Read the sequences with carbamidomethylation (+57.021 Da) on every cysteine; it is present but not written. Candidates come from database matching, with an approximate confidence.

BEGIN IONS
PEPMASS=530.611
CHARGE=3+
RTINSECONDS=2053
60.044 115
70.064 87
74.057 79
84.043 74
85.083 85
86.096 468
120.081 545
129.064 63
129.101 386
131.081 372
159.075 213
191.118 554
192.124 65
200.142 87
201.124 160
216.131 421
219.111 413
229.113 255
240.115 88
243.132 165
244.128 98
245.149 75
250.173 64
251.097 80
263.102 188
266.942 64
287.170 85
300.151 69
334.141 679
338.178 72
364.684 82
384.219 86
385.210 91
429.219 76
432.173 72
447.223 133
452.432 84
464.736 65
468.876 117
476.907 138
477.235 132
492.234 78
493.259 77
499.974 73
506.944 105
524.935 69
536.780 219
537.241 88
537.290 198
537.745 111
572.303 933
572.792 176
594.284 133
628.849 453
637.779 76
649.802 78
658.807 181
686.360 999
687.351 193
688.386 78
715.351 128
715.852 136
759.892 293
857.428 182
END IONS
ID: AFDLASKPEGAGTPTK, 90%
Modified residues: none | Monoisotopic mass: 1588.8097 Da | Share of listed intensity explained: 63% | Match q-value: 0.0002 | From protein: NAD(P)-binding domain-containing protein (L484_021269, W9SIH0) | Protein positions: 295-310 | Order taken from the database: S6-K7, P8-G12, T13-K16
Identified fragments: 60.044 -> immonium S | 70.064 -> immonium P | 84.043 -> immonium E-H2O | 86.096 -> immonium L/I | 120.081 -> immonium F | 129.064 -> GA internal | 129.101 -> y_1-H2O | 131.081 -> AS-CO internal | 159.075 -> AS internal | 191.118 -> a_2 | 219.111 -> b_2 | 263.102 -> FD internal | 287.170 -> ASK internal | 334.141 -> b_3 | 429.219 -> y_9 2+ | 447.223 -> b_4 | 524.935 -> precursor-NH3 3+ | 536.780 -> y_11 2+ | 572.303 -> y_12 2+ | 572.792 -> b_12 2+ | 628.849 -> y_13 2+ | 686.360 -> y_14 2+ | 759.892 -> y_15 2+ | 857.428 -> y_9

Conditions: Taxon: Morus alba. Lyophilized cells washed, phenol protein extraction, methanol/ammonium acetate precipitation, trypsin digestion, C18 cleanup; Agilent 1290 UHPLC with AdvanceBio Peptide mapping column, 3-40% ACN gradient, 6550 iFunnel Q-TOF, Auto MS/MS top 20, label-free. Experimental condition: material: suspension culture cells; extract: total protein, phenol extraction, tryptic digest; time: 24 h. Peptides were generated by digestion with trypsin. Mass spectrometer 6550 iFunnel Q-TOF LC/MS, fragmentation CID.